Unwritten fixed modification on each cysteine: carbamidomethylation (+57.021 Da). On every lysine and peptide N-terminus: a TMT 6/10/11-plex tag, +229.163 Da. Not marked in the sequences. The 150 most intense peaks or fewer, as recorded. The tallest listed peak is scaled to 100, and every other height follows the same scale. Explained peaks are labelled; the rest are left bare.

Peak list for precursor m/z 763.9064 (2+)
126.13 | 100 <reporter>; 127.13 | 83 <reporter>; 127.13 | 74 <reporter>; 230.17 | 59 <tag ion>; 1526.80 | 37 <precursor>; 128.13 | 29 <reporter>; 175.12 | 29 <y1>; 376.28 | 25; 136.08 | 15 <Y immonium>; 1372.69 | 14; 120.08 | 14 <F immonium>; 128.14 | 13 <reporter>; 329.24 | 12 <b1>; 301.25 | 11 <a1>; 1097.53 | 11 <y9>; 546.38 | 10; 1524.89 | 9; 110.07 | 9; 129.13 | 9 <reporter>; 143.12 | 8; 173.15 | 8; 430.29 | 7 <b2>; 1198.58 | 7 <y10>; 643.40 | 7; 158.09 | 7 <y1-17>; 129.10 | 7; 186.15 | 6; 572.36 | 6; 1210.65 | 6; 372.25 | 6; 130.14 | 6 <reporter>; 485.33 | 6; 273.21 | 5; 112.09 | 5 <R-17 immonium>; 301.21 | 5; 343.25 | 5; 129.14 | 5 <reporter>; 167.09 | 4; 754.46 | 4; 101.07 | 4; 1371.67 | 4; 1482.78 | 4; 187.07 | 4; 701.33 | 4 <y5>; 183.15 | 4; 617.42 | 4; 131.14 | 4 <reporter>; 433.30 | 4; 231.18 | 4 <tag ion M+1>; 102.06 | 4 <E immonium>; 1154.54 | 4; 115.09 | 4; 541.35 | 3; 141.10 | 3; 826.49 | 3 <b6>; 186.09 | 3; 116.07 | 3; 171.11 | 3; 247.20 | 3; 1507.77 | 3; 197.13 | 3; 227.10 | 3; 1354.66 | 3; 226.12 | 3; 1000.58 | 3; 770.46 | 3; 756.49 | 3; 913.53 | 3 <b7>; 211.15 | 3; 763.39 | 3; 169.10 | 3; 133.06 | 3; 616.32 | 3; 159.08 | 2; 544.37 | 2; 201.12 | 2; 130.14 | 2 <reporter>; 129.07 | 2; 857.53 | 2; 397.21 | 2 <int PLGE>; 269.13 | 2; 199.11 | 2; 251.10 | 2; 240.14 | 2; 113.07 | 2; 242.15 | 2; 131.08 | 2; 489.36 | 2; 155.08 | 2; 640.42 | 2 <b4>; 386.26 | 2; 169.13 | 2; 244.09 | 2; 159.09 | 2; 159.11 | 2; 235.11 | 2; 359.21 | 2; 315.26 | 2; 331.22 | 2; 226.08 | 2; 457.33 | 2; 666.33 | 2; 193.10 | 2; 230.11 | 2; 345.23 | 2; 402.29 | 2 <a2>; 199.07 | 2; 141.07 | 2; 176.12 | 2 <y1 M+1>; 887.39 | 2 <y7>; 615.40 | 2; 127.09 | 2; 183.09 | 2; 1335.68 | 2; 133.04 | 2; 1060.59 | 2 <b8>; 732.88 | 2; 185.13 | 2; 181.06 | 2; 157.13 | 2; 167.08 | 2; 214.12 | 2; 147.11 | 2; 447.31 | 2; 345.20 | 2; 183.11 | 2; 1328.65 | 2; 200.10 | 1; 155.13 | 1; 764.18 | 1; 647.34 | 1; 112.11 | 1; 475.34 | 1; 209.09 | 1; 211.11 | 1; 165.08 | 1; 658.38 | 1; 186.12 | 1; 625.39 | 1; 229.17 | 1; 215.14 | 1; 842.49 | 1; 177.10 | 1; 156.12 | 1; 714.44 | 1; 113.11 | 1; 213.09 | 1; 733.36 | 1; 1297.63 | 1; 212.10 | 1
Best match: VTPLGESFYER (confidence 0.99)
Elemental formula: C67[13C]4H108N15[15N]O21
Calculated monoisotopic mass: 1525.7979 Da
Precursor mass error: +0.2 ppm
Bonds covered: 7 of 10
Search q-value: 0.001
From protein: LysR family transcriptional regulator (H16_A1578, Q0KBB1)
Organism: Cupriavidus necator
Measured neutral mass: 1525.798 Da
Residues the ladder does not order: P3-L4, G5-E6, Y9-E10

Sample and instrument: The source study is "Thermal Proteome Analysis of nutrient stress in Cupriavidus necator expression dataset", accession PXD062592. The sample originates from Cupriavidus necator H16. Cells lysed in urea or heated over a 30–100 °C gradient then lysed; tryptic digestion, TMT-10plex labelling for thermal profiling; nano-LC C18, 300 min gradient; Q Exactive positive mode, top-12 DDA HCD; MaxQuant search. Enzymatic digestion was performed using trypsin. Data were collected on Q Exactive. Fragment m/z values are singly charged equivalents where a charge could be assigned, and as recorded otherwise.